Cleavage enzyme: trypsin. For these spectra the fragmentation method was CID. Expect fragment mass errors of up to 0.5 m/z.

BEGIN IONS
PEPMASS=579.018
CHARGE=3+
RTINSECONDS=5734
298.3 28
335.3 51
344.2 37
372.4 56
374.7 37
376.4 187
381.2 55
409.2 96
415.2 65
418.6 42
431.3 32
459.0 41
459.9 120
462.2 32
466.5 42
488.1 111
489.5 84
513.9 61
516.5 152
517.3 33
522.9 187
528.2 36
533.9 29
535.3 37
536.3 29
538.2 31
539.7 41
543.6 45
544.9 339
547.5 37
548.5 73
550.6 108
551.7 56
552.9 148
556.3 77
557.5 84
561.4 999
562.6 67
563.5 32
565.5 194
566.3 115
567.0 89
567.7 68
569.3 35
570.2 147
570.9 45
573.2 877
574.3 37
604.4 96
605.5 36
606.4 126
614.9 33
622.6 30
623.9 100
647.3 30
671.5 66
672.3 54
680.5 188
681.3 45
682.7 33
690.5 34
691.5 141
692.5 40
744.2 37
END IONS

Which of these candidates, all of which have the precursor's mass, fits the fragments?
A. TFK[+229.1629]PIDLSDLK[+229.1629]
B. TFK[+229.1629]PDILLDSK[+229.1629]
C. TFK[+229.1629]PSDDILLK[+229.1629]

A.

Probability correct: 99%
Annotated peaks:
y1	376.4
y2	489.5
y3	604.4
y4	691.5
y8++	565.5
b3	606.4
b7++	522.9
b9++	623.9
b10++	680.5
b8-H2O++	557.5
parent-H2O+++	573.2
y3 isotope	605.5
y4 isotope	692.5